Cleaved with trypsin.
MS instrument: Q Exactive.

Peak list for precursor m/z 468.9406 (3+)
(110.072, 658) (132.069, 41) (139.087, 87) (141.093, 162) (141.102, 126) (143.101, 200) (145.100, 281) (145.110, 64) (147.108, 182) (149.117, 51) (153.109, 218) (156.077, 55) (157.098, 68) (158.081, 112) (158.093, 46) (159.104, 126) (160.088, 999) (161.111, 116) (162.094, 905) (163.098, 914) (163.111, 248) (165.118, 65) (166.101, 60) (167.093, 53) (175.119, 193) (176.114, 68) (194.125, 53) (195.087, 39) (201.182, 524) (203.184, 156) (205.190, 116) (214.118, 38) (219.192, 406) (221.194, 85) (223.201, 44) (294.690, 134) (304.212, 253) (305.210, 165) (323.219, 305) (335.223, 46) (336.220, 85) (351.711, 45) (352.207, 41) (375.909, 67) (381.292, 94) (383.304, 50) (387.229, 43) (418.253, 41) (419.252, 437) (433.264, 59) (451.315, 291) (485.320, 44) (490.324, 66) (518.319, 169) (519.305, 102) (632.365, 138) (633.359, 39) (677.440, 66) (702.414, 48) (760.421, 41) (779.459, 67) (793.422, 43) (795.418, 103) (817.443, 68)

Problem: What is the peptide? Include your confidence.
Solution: [iTRAQ8plex]-NVNAGGHK[iTRAQ8plex]
Conf.: 99%

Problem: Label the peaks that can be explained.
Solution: 110.072 imm H, 294.690 y2++, 305.210 whole tag, 351.711 y4++, 387.229 y5++, 419.252 b1, 451.315 y1, 490.324 a2, 518.319 b2, 632.365 b3, 702.414 y4, 760.421 b5, 817.443 b6